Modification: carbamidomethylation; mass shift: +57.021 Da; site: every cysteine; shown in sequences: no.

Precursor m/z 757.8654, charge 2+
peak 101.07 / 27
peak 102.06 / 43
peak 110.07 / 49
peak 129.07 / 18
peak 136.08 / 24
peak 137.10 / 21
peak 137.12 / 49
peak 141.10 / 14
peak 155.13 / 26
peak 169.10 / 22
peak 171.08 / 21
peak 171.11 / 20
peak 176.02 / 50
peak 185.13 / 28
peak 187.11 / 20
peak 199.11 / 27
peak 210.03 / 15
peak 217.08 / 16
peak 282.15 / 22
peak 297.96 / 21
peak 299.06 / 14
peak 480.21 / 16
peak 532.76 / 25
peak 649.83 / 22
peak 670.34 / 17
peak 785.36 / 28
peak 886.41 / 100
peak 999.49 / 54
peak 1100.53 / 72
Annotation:
y1: 185.13
y5: 670.34
y6: 785.36
y7: 886.41
y8: 999.49
y9: 1100.53
y11^2: 649.83
b2: 217.08
y2-NH3: 282.15
PT-CO internal: 171.11
PT internal: 199.11
immonium E: 102.06
Putative IDs:
#1 TDPTTLTDEEINR[Label:13C(6)15N(4)] 99%
Elemental formula: C55[13C]6H101N13[15N]4O27
Mass error: +1.8 ppm
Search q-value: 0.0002
Protein: C-1-tetrahydrofolate synthase, cytoplasmic (MTHFD1, P11586)

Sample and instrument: The peptides result from digestion with trypsin. Tandem mass spectra were obtained on Q Exactive by means of HCD fragmentation.